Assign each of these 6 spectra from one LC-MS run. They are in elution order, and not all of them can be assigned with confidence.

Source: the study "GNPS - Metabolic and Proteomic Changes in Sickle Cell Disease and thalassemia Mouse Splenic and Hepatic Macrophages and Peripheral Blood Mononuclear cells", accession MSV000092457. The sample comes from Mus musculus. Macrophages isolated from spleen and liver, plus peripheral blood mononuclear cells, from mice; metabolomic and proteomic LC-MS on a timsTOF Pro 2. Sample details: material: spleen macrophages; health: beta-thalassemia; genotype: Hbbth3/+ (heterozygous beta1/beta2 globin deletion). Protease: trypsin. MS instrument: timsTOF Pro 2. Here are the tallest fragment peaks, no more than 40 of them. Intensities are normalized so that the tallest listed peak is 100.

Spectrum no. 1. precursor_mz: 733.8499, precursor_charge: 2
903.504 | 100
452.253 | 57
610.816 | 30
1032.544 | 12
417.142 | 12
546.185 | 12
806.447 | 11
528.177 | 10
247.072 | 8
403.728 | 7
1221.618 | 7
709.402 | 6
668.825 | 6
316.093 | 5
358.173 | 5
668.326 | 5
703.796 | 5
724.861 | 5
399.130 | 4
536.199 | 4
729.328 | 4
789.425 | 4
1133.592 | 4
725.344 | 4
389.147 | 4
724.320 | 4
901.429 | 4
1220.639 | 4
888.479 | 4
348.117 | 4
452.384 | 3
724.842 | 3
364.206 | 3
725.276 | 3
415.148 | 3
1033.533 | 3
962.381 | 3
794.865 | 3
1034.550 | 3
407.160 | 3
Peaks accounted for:
m/z 903.50: y8
m/z 452.25: y8(2+)
m/z 1032.54: y9 +E
m/z 1133.59: y10 +T
m/z 316.09: b3-H2O
m/z 417.14: b4-H2O
m/z 546.19: b5-H2O
m/z 724.84: p-H2O(2+)
m/z 725.34: p-NH3(2+)
Shortlist:
- M(+15.99)ADTETDQGLNKK, 0.90
Precursor mass error: +9.1 ppm
Species: Mus musculus

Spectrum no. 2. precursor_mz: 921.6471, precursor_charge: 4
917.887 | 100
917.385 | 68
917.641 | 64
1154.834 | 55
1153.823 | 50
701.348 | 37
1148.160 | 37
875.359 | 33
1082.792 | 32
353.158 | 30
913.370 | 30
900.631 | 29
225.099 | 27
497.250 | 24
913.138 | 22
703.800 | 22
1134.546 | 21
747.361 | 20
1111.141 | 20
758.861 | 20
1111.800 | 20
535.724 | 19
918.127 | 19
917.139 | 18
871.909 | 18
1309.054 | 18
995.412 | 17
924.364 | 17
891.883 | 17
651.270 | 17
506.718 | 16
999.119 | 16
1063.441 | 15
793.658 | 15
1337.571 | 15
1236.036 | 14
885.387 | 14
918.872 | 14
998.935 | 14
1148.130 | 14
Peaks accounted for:
m/z 497.25: y4
m/z 701.35: y6 +GF
m/z 1134.55: y10
m/z 1236.04: y24(2+)
m/z 1111.14: y33(3+)
m/z 1153.82: y34(3+) +Q
m/z 225.10: b2 +SH
m/z 353.16: b3 +Q
m/z 875.36: b8
m/z 506.72: b9(2+) +H
m/z 995.41: b9-NH3
m/z 917.14: p-H2O(4+)
m/z 917.39: p-NH3(4+)
m/z 917.64: p-NH3(4+) 13C
m/z 917.89: p-NH3(4+) 13C2
Shortlist:
- SHQSSYGQHGSGSSQSSGYGQHGSSSGQTFGFGQHR, 0.60

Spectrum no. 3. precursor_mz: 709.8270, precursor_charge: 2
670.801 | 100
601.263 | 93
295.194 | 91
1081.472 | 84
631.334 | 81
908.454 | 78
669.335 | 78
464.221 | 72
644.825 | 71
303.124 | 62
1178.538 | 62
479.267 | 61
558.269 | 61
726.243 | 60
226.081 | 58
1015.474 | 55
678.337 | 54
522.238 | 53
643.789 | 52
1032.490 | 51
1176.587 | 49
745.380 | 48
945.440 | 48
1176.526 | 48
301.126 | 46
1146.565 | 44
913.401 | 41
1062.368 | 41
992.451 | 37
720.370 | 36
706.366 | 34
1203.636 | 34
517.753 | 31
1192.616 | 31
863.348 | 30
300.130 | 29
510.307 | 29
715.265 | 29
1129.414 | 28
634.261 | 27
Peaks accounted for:
m/z 669.34: y5
m/z 945.44: y7 +EF
m/z 1032.49: y8 +S
m/z 1176.53: y10 +GS
m/z 300.13: b3 +NQG
m/z 464.22: y7-H2O(2+)
m/z 1015.47: y8-NH3
m/z 643.79: y11-H2O(2+)
m/z 226.08: b2-NH3
Shortlist:
- NQGSSEFC(+57.02)SFKK, 0.90
Precursor mass error: +6.9 ppm
Species: Mus musculus

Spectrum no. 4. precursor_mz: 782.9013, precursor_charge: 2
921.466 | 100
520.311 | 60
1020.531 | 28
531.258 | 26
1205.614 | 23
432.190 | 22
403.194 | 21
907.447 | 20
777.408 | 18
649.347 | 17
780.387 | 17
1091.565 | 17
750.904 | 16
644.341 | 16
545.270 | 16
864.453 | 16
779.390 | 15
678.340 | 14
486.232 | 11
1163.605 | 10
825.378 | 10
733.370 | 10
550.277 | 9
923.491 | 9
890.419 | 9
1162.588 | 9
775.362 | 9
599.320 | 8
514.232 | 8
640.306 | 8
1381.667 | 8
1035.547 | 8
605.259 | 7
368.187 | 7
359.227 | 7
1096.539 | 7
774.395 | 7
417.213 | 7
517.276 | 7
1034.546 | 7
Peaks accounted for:
m/z 520.31: y4
m/z 649.35: y5 +E
m/z 777.41: y7 +GA
m/z 864.45: y8 +S
m/z 921.47: y9 +G
m/z 1034.55: y10 +I
m/z 1205.61: y12 +GN
m/z 733.37: y14(2+) +LM(+15.99)
m/z 417.21: b4
m/z 531.26: b5 +N
m/z 644.34: b6 +I
m/z 514.23: b5-NH3
m/z 750.90: p-CH4SO(2+)
m/z 774.40: p-NH3(2+)
m/z 432.19: internal-LM(+15.99)GN
m/z 1035.55: y10 13C
Shortlist:
- VLM(+15.99)GNIGSGAEPYIK, 0.99
Precursor mass error: -5.5 ppm
Species: Mus musculus

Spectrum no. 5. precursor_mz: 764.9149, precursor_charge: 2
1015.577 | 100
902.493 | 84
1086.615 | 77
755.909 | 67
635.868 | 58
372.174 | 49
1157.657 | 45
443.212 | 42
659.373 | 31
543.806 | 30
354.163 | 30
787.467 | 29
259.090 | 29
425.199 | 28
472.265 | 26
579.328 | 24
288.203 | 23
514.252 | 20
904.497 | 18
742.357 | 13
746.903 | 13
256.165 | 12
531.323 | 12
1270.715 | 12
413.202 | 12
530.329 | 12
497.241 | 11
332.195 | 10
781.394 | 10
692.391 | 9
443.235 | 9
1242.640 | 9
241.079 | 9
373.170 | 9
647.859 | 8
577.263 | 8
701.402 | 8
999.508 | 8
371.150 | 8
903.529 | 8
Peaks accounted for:
m/z 288.20: y2 +IR
m/z 530.33: y4 +IE
m/z 659.37: y5 +E
m/z 787.47: y6 +K
m/z 902.49: y7 +D
m/z 1015.58: y8 +L
m/z 1086.62: y9 +A
m/z 543.81: y9(2+)
m/z 1157.66: y10 +A
m/z 579.33: y10(2+)
m/z 1270.72: y11 +L
m/z 635.87: y11(2+)
m/z 259.09: b2 +EE
m/z 372.17: b3 +L
m/z 443.21: b4 +A
m/z 514.25: b5 +A
m/z 742.36: b7 +LD
m/z 999.51: b9 +KE
m/z 443.24: y7-NH3(2+)
m/z 241.08: b2-H2O
m/z 354.16: b3-H2O
m/z 425.20: b4-H2O
m/z 755.91: p-H2O(2+)
m/z 256.17: internal-LAA
m/z 373.17: internal-DKE
Shortlist:
- EELAALDKEIEIR, 0.99
Precursor mass error: +0.5 ppm
Species: Mus musculus

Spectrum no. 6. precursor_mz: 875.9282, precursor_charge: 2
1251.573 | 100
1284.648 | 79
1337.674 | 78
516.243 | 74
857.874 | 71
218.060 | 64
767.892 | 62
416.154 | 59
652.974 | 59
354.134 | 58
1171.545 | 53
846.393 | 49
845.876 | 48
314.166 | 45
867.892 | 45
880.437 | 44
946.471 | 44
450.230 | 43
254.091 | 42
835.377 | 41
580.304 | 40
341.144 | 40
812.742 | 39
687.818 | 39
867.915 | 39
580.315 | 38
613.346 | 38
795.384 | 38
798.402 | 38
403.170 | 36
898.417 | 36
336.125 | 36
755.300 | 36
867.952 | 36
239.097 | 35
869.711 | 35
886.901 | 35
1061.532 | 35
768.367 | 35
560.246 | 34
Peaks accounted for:
m/z 516.24: y4
m/z 1171.55: y10
m/z 1284.65: y11 +I
m/z 767.89: y13(2+) +HL
m/z 354.13: b3 +ESH
m/z 580.30: b5 +LI
m/z 336.13: b3-H2O
Shortlist:
- ESHLIELNIADPEDR, 0.90
Precursor mass error: -6.6 ppm